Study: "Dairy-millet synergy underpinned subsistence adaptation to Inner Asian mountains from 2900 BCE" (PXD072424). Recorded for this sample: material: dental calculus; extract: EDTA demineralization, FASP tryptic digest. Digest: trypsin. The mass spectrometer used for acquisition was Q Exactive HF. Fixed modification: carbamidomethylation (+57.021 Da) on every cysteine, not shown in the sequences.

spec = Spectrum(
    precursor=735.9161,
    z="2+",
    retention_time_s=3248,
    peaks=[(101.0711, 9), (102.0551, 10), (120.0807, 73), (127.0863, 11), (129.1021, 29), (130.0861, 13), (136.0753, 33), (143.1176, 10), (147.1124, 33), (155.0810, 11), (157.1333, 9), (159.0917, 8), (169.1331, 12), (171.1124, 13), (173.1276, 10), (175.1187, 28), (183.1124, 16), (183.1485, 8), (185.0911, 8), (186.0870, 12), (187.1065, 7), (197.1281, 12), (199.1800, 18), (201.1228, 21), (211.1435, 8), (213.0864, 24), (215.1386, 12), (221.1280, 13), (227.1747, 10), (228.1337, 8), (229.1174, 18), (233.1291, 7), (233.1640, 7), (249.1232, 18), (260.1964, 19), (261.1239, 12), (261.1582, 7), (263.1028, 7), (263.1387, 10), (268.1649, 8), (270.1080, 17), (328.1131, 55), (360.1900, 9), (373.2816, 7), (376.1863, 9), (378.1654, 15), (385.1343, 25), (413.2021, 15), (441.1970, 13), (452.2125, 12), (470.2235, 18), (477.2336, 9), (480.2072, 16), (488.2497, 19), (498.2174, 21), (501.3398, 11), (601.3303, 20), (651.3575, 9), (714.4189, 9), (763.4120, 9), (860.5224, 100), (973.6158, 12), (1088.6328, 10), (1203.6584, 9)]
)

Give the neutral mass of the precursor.
1469.818 Da, found by subtracting 1.00728 from the m/z and multiplying the difference by 2.

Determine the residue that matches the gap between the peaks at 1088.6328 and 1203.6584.
That is a gap of 115.0256, so it matches aspartate (D) (residue mass 115.0269).

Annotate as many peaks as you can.
y1	147.1124
y2	260.1964
y3	373.2816
y4	501.3398
y7	860.5224
y9	1088.6328
y10	1203.6584
b2	171.1124
b3	268.1649
b5	498.2174
y1-H2O	129.1021
y1-NH3	130.0861
b5-H2O	480.2072
a2	143.1176
a5	470.2235
int GPD	270.1080
int PDN[+0.9840]	328.1131
int PYV	360.1900
int GPDN[+0.9840]	385.1343
int PDN[+0.9840]L	441.1970
int PYVQ	488.2497
int PYVQI	601.3303
int PYVQIL	714.4189
imm(Q)	101.0711
imm(Y)	136.0753

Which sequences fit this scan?
IGPDN[+0.9840]LPYVQILK (almost certain)

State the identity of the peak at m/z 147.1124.
The ion y1 accounts for m/z 147.1124: the last residue (K), charge 1+.

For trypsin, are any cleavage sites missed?
None were missed.

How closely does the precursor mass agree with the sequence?
The theoretical value, m/z 735.9138, yields a relative error of +3.2 ppm.